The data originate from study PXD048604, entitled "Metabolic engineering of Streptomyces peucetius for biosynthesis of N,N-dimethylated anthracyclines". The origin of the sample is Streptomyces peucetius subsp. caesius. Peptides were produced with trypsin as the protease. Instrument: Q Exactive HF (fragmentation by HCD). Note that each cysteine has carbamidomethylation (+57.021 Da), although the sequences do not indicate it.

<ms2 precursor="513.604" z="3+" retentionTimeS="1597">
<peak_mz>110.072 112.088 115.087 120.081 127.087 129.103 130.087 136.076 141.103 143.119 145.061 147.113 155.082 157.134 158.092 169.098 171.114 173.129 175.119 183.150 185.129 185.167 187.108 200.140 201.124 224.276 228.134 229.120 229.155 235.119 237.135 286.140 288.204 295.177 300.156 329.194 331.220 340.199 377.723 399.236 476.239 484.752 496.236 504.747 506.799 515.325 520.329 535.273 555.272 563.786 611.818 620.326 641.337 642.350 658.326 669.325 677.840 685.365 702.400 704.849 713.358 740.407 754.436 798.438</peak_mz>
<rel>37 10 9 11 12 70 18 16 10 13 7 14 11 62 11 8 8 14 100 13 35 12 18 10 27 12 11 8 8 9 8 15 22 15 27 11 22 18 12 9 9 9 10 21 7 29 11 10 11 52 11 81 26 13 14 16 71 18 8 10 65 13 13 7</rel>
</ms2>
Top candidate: LADIGTHEELERR - 99%
Modified residues: none | Monoisotopic mass: 1537.7849 Da | Share of listed intensity explained: 57% | Bond coverage: 8 of 12 | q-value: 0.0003 | From protein: ABC transporter ATP-binding protein/permease (OGH68_12480, A0ABY6I5E4) | Protein's organism: Streptomyces peucetius | Observed mass: 1537.790 Da
Peak assignments: 175.119: y1, 331.220: y2, 484.752: y7(2+), 535.273: y8(2+), 563.786: y9(2+), 620.326: y10(2+), 677.840: y11(2+), 713.358: y12(2+), 185.129: b2, 300.156: b3, 158.092: y1-NH3, 685.365: y5-NH3, 476.239: y7-NH3(2+), 555.272: y9-NH3(2+), 611.818: y10-NH3(2+), 669.325: y11-NH3(2+), 704.849: y12-NH3(2+), 157.134: a2, 143.119: int(IG-CO), 171.114: int(IG), 201.124: int(DI-CO), 229.120: int(DI), 286.140: int(DIG), 399.236: int(LER), 110.072: immonium H, 112.088: immonium R-NH3